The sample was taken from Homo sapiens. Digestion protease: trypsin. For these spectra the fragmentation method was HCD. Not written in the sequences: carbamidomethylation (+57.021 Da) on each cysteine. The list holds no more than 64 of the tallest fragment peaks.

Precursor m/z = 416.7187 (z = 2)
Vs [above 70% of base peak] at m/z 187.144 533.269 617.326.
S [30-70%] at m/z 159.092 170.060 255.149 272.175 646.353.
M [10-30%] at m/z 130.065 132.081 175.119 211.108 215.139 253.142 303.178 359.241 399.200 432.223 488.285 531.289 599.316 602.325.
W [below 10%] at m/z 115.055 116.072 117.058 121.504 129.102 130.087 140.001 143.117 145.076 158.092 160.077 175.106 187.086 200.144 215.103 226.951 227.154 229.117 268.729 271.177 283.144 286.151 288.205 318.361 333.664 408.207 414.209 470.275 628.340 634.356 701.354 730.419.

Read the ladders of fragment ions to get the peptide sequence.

A neutral mass of 831.423 Da follows from the precursor at m/z 416.7187 with charge 2+.

Stepping through the y ions from the C-terminus, beginning from water plus a proton (19.018):
y1 175.119: +156.101 = R
y2 303.178: +128.059 = Q
y3 432.223: +129.045 = E
y4 533.269: +101.046 = T
y5 646.353: +113.084 = L/I
Mass difference, last y ion to MH+: 186.08 = W

The spectrum matches WLTEQR, whose calculated mass is 831.424 Da. The masses do not tell L from I, so that choice is not read from the ladders.

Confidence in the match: 99%
Peak assignments: 158.092 (y1-NH3), 159.092 (imm W), 175.119 (y1), 272.175 (a2), 286.151 (y2-NH3), 303.178 (y2), 408.207 (prec-NH3 2+), 414.209 (y3-H2O), 432.223 (y3), 533.269 (y4), 628.340 (y5-H2O), 646.353 (y5)